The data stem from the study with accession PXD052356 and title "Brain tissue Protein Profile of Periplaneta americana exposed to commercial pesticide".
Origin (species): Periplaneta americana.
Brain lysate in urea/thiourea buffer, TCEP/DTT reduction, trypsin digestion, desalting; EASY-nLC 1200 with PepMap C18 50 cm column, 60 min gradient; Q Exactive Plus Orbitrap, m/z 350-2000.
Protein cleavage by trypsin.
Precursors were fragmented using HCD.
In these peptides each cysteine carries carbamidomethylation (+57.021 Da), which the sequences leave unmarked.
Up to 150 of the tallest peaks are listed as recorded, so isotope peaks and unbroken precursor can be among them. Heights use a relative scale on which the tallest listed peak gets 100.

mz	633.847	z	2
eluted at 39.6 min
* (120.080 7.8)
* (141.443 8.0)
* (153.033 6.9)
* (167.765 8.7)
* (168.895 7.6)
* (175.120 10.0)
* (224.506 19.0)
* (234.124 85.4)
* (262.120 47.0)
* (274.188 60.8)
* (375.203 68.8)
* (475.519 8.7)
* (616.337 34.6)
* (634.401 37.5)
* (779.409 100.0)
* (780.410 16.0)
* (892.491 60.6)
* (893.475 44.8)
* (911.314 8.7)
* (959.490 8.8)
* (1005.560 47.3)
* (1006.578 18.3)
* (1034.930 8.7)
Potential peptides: {"NFLIYVQDVR": "almost certain, 99%"}
Monoisotopic mass: 1265.6768 Da
Bond coverage: 6 of 9
Species: Periplaneta americana
Residues whose order the peaks leave open: N1-F2, V6-D8
Fragment assignments: 120.080 = F immonium, 175.120 = y1, 234.124 = a2, 262.120 = b2, 274.188 = y2, 375.203 = b3, 616.337 = y5, 779.409 = y6, 780.410 = y6 iso1, 892.491 = y7, 1005.560 = y8